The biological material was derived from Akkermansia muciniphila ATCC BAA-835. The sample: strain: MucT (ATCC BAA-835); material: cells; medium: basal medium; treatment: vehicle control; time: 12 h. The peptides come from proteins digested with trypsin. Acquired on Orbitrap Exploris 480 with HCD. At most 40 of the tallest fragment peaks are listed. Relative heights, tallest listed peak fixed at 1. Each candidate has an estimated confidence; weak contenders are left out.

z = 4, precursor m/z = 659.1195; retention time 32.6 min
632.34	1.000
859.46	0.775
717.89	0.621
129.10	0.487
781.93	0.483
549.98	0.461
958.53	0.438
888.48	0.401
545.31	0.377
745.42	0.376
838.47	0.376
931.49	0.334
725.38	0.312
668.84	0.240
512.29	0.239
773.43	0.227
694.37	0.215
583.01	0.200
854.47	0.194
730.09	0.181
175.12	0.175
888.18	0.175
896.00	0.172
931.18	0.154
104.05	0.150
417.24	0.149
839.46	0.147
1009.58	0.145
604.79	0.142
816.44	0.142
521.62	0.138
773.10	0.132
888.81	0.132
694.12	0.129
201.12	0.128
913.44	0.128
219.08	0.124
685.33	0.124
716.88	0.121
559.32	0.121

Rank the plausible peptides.
KGFNNTRFQDKILIVNLSQLER
P(correct): 99%
Other contenders: none close

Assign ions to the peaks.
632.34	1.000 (y5)
859.46	0.775 (y7)
717.89	0.621 (unassigned)
129.10	0.487 (unassigned)
781.93	0.483 (b13++)
549.98	0.461 (unassigned)
958.53	0.438 (y8)
888.48	0.401 (unassigned)
545.31	0.377 (y4)
745.42	0.376 (y6)
838.47	0.376 (b14++)
931.49	0.334 (unassigned)
725.38	0.312 (b12++)
668.84	0.240 (b11++)
512.29	0.239 (unassigned)
773.43	0.227 (unassigned)
694.37	0.215 (unassigned)
583.01	0.200 (unassigned)
854.47	0.194 (unassigned)
730.09	0.181 (unassigned)
175.12	0.175 (y1)
888.18	0.175 (unassigned)
896.00	0.172 (unassigned)
931.18	0.154 (unassigned)
104.05	0.150 (unassigned)
417.24	0.149 (y3)
839.46	0.147 (unassigned)
1009.58	0.145 (unassigned)
604.79	0.142 (b10++)
816.44	0.142 (unassigned)
521.62	0.138 (b13+++)
773.10	0.132 (unassigned)
888.81	0.132 (unassigned)
694.12	0.129 (unassigned)
201.12	0.128 (internal-LS)
913.44	0.128 (unassigned)
219.08	0.124 (unassigned)
685.33	0.124 (unassigned)
716.88	0.121 (b12-NH3++)
559.32	0.121 (b14+++)

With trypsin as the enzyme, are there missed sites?
3 missed: after K1, R7 and K11.

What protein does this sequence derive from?
Large ribosomal subunit protein uL15 (rplO, B2UQM8), residues 65 to 86.